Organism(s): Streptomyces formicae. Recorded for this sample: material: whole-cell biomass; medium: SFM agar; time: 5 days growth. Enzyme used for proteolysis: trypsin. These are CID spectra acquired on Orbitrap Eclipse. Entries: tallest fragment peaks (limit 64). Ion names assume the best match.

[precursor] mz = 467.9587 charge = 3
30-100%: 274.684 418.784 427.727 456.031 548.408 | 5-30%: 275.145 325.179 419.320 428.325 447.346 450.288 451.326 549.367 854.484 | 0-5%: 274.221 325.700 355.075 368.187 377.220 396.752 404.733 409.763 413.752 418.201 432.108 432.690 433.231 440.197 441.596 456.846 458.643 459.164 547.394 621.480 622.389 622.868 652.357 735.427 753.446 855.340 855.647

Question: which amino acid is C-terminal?
Lysine, written K.

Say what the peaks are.
| m/z | ion |
|---|---|
| 451.326 | y1 +K(tmtpro) |
| 274.684 | y2++ +P |
| 753.446 | b4 |
| 854.484 | b5 +T |
| 735.427 | b4-H2O |

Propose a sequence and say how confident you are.
(tmtpro)-VFTTTPK(tmtpro)
ID confidence: 98%

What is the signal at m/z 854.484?
For m/z 854.484, the assignment is b5: the first 5 residues (VFTTT), charge 1+.

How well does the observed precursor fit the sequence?
The calculated value is m/z 467.9581, and the resulting error is +1.3 ppm.